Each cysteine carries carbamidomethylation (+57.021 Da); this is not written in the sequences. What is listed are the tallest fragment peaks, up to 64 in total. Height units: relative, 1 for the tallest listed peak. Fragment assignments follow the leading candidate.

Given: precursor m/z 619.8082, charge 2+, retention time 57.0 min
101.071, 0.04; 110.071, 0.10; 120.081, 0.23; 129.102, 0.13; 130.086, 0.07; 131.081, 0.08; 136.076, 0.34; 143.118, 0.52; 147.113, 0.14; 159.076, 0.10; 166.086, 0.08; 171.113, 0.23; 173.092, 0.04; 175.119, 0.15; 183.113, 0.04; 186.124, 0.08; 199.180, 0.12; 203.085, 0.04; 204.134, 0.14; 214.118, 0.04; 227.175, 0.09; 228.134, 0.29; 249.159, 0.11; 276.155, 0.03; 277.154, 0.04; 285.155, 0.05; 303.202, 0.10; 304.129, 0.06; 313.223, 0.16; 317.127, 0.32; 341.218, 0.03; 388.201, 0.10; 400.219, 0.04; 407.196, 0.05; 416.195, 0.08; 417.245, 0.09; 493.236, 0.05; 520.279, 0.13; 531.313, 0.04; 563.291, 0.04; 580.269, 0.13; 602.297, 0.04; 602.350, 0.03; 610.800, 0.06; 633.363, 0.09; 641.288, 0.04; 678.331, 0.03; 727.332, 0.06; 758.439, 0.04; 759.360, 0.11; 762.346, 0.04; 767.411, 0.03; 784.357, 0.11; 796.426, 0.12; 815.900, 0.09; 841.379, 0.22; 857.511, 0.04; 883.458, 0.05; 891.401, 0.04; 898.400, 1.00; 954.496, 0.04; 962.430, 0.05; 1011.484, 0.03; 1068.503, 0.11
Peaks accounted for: 175.119 is y1 | 493.236 is y5 | 580.269 is y6 | 727.332 is y7 | 784.357 is y8 | 841.379 is y9 | 898.400 is y10 | 1011.484 is y11 | 1068.503 is y12 | 171.113 is b2 | 228.134 is b3 | 341.218 is b4 | 143.118 is a2 | 313.223 is a4 | 610.800 is parent-H2O²⁺ | 285.155 is GIGG internal | 120.081 is imm. F
Interpretation: GLGIGGGFSSSSGR
P(correct): 99%
Mods: none; Bonds covered: 9 of 13; Species: Homo sapiens

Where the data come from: Derived from Homo sapiens. Conditions of this sample: material: saliva; clinical group: healthy; fraction: 8. Fragmented by HCD.